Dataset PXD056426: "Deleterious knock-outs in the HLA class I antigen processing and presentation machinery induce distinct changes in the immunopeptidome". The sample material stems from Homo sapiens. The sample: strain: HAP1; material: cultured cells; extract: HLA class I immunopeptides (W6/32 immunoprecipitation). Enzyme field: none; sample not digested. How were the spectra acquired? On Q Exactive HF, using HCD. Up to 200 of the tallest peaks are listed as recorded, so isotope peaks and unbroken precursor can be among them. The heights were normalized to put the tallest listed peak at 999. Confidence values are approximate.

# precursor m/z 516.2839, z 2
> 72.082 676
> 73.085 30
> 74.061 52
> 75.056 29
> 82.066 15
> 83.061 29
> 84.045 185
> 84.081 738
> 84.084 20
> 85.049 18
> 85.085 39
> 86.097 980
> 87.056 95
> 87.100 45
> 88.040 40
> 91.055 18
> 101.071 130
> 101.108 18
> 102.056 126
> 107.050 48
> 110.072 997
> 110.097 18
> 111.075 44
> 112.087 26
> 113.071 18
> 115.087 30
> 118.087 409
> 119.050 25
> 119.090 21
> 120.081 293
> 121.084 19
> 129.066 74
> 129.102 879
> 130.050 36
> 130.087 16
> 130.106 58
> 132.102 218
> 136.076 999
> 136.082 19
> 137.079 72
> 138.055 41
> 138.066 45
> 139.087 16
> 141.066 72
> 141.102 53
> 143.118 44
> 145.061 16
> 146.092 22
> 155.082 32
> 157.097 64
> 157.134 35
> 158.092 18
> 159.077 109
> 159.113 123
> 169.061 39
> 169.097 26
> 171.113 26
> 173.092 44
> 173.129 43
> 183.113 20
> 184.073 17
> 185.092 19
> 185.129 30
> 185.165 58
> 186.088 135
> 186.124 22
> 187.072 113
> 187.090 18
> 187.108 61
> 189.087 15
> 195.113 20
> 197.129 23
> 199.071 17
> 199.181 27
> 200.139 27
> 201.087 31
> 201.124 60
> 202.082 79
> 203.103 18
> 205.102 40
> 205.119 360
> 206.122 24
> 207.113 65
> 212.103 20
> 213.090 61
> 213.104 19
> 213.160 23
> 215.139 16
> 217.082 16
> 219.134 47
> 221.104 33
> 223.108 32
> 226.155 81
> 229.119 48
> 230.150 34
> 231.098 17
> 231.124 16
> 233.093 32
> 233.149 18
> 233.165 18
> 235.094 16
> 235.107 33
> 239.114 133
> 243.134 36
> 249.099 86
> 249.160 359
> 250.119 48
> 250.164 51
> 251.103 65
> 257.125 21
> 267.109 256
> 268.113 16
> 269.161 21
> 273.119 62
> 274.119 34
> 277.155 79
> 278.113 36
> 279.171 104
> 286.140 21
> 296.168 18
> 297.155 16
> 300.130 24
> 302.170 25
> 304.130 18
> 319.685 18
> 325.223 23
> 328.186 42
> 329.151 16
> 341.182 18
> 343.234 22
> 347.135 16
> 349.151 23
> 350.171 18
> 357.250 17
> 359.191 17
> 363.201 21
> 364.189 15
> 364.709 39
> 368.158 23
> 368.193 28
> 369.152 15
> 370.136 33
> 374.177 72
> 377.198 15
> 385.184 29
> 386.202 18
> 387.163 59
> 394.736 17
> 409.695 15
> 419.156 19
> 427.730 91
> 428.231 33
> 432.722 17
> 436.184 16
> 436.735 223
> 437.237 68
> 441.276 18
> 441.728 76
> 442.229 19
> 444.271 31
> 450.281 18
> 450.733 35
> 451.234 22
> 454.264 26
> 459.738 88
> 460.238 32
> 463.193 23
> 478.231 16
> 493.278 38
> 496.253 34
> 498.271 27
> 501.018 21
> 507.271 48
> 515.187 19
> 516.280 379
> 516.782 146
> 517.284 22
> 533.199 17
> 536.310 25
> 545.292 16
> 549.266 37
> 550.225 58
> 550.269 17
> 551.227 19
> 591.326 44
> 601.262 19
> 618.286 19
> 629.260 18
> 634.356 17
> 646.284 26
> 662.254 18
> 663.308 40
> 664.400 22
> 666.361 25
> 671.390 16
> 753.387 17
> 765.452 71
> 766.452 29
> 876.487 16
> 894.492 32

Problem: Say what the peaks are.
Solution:
mz,ion
132.102,y1
279.171,y2
536.310,y5
664.400,y6
765.452,y7
894.492,y8
267.109,b2
368.158,b3
496.253,b4
666.361,b6
753.387,b7
377.198,b7^2+
450.733,b8^2+
876.487,y8-H2O
249.099,b2-H2O
591.326,b5-H2O
296.168,b5-H2O^2+
368.193,b7-H2O^2+
441.728,b8-H2O^2+
239.114,a2
507.271,parent-H2O^2+
516.280,parent^2+
325.223,internal-TKI-H2O
341.182,internal-ETK-H2O
343.234,internal-TKI
359.191,internal-ETK
74.061,imm(T)
84.045,imm(E-H2O)
84.081,imm(K-NH3)
86.097,imm(L/I)
101.108,imm(K)
102.056,imm(E)
110.072,imm(H)
120.081,imm(F)
85.049,imm(E-H2O) isotope
85.085,imm(K-NH3) isotope
87.100,imm(L/I) isotope
111.075,imm(H) isotope
121.084,imm(F) isotope
268.113,b2 isotope
442.229,b8-H2O^2+ isotope
451.234,b8^2+ isotope
516.782,parent^2+ isotope
517.284,parent^2+ 2nd isotope
766.452,y7 isotope

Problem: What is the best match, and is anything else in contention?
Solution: HETKIGSFL
Estimated confidence: 0.99
Competing matches: none

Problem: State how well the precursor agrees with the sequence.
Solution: Against the calculated m/z of 516.2796, the error is +8.2 ppm.